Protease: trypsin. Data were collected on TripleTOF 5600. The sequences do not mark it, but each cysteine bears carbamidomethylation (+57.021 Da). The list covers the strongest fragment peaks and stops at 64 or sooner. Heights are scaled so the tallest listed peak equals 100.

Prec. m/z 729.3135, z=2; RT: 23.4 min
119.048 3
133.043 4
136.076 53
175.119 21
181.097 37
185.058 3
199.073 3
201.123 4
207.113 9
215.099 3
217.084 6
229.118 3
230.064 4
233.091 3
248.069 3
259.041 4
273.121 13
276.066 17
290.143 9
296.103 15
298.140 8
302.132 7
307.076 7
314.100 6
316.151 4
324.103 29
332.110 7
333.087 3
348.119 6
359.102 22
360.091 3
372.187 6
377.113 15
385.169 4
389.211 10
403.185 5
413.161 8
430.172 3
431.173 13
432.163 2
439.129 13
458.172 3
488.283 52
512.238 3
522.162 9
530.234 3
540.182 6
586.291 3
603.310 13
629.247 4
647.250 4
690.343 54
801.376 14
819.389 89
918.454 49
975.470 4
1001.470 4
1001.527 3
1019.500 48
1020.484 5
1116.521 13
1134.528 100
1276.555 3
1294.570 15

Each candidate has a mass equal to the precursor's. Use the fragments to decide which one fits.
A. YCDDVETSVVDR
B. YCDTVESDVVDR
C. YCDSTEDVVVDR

Answer: B
Ion types: b and y; matched: 9 for A, 14 for B and 9 for C.

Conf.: almost certain
Peak labels:
133.043 → immonium C(cam)
136.076 → immonium Y
175.119 → y1+
199.073 → internal-DT-H2O
201.123 → internal-TV
217.084 → internal-DT
229.118 → internal-VE
248.069 → internal-CD-CO
273.121 → y2-NH3+
276.066 → internal-CD
290.143 → y2+
296.103 → a2+
298.140 → internal-DTV-H2O
314.100 → internal-ESD-H2O
316.151 → internal-DTV
324.103 → b2+
332.110 → internal-ESD
359.102 → internal-CDT-H2O
372.187 → y3-NH3+
377.113 → internal-CDT
389.211 → y3+
439.129 → b3+
488.283 → y4+
522.162 → b4-H2O+
540.182 → b4+
586.291 → y5-NH3+
603.310 → y5+
690.343 → y6+
801.376 → y7-H2O+
819.389 → y7+
918.454 → y8+
1019.500 → y9+
1116.521 → y10-H2O+
1134.528 → y10+
1276.555 → y11-H2O+
1294.570 → y11+